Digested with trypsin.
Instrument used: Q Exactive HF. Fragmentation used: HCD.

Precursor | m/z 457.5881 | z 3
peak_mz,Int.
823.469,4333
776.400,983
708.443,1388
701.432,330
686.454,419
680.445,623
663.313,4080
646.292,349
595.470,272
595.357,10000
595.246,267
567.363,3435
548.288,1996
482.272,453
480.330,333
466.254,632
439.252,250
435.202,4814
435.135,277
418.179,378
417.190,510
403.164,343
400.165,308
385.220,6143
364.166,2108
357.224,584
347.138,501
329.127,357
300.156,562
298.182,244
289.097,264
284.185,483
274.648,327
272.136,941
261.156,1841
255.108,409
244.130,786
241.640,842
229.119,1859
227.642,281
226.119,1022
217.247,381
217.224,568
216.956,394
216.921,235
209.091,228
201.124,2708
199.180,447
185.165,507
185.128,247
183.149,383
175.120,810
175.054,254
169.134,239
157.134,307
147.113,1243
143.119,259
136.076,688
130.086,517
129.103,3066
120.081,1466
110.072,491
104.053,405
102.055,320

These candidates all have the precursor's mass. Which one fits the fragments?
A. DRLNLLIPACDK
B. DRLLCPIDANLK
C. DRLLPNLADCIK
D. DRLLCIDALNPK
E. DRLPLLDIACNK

E
Count the b and y ions that match: 3 for A, 3 for B, 6 for C, 3 for D and 16 for E.

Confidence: confident, 99%
Matched peaks:
ion	m/z
y1-H2O	129.103
y1-NH3	130.086
y1	147.113
int IA-CO	157.134
int AC	175.054
int IA	185.128
int LD-CO	201.124
int LD	229.119
b4++	241.640
y2-NH3	244.130
b2-NH3	255.108
y2	261.156
b2	272.136
y5++	274.648
int ACN	289.097
b5++	298.182
int DIA	300.156
y3-NH3	347.138
a3	357.224
y3	364.166
b3	385.220
int DIAC	403.164
y4-H2O	417.190
y4-NH3	418.179
y4	435.202
int PLLD	439.252
int RLPL	480.330
b4	482.272
y5	548.288
a5	567.363
b5	595.357
y6-NH3	646.292
y6	663.313
a6	680.445
b6	708.443
y7	776.400
b7	823.469